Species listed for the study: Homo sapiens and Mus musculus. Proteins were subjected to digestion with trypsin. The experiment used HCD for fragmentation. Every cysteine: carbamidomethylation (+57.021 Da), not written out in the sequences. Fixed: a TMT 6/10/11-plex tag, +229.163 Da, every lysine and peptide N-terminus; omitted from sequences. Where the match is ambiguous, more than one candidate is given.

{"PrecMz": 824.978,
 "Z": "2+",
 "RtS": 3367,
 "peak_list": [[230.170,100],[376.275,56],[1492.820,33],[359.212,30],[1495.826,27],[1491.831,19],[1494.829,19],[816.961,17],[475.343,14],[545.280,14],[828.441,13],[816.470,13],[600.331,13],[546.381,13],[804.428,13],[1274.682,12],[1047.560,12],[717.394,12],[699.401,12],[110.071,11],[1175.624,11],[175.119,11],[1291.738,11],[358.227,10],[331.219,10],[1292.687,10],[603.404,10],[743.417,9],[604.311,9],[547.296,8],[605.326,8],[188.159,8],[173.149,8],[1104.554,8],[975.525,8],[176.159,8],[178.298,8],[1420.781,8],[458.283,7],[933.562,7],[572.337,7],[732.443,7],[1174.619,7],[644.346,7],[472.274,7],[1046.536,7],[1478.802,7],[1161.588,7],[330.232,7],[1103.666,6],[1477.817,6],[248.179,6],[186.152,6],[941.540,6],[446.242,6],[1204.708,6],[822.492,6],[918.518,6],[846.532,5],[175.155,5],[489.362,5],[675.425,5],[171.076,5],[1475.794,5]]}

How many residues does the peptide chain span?
The peptide has 11 residues.

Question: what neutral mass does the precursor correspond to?
The neutral mass is 1647.941 Da, from (m/z − 1.00728) × 2.

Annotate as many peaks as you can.
| m/z | ion |
|---|---|
| 376.275 | y(1) +K |
| 475.343 | y(2) +V |
| 603.404 | y(3) +Q |
| 732.443 | y(4) +E |
| 359.212 | b(1) +E |
| 446.242 | b(2) +S |
| 547.296 | b(3) +T |
| 604.311 | b(4) +G |
| 717.394 | b(5) +L |
| 804.428 | b(6) +S |
| 1174.619 | b(9) +LEQ |
| 331.219 | a(1) |
| 816.470 | p-NH3^2+ |
| 230.170 | tag ion |

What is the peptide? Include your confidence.
ESTGLSLEQVK
Reliability: confident

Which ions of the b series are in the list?
b1, b2, b3, b4, b5, b6 and b9.